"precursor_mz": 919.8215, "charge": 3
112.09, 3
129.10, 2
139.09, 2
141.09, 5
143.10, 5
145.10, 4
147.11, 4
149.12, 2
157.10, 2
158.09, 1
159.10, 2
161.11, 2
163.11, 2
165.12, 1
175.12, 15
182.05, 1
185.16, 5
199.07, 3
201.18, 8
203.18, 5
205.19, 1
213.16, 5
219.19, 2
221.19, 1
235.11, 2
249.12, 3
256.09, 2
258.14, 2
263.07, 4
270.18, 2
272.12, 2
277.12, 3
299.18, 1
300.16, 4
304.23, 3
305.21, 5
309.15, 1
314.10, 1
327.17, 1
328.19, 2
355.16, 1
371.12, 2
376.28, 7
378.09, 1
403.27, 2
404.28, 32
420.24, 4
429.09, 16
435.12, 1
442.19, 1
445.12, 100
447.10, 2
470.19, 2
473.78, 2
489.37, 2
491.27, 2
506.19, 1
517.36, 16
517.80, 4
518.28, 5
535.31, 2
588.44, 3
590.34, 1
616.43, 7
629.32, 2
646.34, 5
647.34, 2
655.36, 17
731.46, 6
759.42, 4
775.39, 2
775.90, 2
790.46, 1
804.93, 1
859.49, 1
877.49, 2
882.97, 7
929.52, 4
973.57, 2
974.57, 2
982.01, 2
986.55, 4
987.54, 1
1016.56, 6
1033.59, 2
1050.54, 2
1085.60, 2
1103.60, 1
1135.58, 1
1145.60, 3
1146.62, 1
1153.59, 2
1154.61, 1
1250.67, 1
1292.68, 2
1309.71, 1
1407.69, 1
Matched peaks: 175.12 [y(1)] | 535.31 [y(4)] | 473.78 [y(8)++] | 1033.59 [y(9)] | 1309.71 [y(11)] | 655.36 [y(11)++] | 804.93 [y(14)++] | 882.97 [y(16)++] | 404.28 [b(1)] | 517.36 [b(2)] | 616.43 [b(3)] | 731.46 [b(4)] | 1050.54 [b(7)] | 158.09 [y(1)-NH3] | 518.28 [y(4)-NH3] | 646.34 [y(5)-NH3] | 759.42 [y(6)-NH3] | 929.52 [y(8)-NH3] | 1016.56 [y(9)-NH3] | 1145.60 [y(10)-NH3] | 1292.68 [y(11)-NH3] | 1407.69 [y(12)-NH3] | 986.55 [b(7)-CH4SO] | 1085.60 [b(8)-CH4SO] | 376.28 [a(1)] | 489.37 [a(2)] | 588.44 [a(3)] | 258.14 [internal SGL] | 270.18 [internal GVL] | 272.12 [internal DGV] | 300.16 [internal LAD] | 328.19 [internal LVD] | 378.09 [internal DM(ox)D] | 435.12 [internal DM(ox)DG] | 112.09 [imm(R-NH3)] | 305.21 [cleaved tag] | 647.34 [y(5)-NH3 M+1] | 987.54 [b(7)-CH4SO M+1] | 1146.62 [y(10)-NH3 M+1]
Best hit: (itraq8)-VLVDM(ox)DGVLADFESGLLQGFRR
Estimated confidence: 99%
Calculated mass: 2756.4474 Da; Explained intensity: 43%; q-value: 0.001

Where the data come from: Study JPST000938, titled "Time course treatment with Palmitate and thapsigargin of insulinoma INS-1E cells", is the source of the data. The material is from Rattus rattus. Conditions of this sample: material: INS-1E insulinoma cells; strain: INS-1E. The protein sample was treated with trypsin for digestion. Note that the data were acquired on LTQ Orbitrap Velos with HCD fragmentation.